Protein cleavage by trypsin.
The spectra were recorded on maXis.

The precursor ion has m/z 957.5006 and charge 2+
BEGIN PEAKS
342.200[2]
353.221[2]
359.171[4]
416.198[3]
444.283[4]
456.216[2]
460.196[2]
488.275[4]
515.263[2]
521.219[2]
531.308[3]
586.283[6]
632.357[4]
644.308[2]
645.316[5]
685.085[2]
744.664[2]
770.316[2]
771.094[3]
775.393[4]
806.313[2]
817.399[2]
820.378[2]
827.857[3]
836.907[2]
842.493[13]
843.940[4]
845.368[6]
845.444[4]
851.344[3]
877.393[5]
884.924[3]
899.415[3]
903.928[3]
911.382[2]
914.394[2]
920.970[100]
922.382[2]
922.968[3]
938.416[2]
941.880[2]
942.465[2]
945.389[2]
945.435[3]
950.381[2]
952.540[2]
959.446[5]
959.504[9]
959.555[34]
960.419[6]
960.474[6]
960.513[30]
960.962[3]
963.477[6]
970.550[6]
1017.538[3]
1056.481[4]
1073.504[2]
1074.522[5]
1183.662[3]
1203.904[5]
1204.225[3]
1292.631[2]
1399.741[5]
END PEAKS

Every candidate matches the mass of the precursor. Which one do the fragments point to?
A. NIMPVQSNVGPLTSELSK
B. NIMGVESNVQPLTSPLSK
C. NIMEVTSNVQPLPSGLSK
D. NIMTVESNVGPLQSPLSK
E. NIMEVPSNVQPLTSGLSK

NIMGVESNVQPLTSPLSK, choice B.

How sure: almost certain
What each peak is: 842.493 (y8); 970.550 (y9); 845.368 (b8); 1399.741 (y13); 444.283 (y4); 359.171 (b3); 632.357 (y6); 843.940 (y16^2+); 416.198 (b4); 1183.662 (y11); 531.308 (y5); 644.308 (b6); 515.263 (b5); 952.540 (y9-H2O)